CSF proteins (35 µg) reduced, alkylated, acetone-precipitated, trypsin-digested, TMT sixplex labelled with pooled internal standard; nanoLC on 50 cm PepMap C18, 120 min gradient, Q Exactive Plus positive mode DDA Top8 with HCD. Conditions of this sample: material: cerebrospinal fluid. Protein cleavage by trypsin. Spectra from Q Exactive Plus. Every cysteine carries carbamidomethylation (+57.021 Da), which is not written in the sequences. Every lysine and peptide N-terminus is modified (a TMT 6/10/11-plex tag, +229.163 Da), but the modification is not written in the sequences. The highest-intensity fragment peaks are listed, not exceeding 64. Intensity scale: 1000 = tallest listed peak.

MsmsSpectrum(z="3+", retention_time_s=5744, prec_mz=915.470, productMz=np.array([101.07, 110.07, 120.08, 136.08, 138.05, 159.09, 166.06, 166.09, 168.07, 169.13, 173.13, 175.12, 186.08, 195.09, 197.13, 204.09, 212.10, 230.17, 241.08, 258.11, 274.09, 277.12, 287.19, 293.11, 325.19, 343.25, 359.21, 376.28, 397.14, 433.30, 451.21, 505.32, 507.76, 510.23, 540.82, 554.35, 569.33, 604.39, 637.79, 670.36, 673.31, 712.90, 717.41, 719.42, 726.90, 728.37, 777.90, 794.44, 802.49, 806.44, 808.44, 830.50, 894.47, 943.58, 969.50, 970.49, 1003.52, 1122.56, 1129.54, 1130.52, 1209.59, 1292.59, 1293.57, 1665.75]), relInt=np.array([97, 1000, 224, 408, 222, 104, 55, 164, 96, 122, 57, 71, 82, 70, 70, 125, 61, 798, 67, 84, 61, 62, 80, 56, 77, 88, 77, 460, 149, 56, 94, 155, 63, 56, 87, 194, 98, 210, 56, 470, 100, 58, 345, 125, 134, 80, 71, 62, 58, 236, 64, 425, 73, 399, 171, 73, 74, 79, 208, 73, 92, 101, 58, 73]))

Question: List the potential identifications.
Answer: GPGLYLIHGSDLYCYSDVEK
Posterior probability: 99%

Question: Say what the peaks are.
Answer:
- 110.07: imm. H
- 230.17: whole tag
- 670.36: b11^2
- 376.28: y1
- 830.50: b6
- 136.08: imm. Y
- 943.58: b7
- 717.41: b5
- 806.44: y5
- 604.39: y3
- 1129.54: y7
- 554.35: b4
- 969.50: y6
- 505.32: y2
- 397.14: internal-HGSD
- 726.90: b12^2
- 719.42: y4
- 1292.59: y8
- 569.33: b9^2
- 540.82: b8^2
- 287.19: b1
- 195.09: internal-HG
- 808.44: b13^2
- 637.79: y8-H2O^2

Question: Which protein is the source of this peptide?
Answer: Hemopexin (HPX, A0A8C0T7L3), residues 418 to 437.

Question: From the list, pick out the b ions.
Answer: b1, b4, b5, b6, b7, b8, b9, b11, b12 and b13.

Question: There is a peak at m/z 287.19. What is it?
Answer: m/z 287.19 is b1: the first residue (G), charge 1+.

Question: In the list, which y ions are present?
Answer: y1, y2, y3, y4, y5, y6, y7 and y8.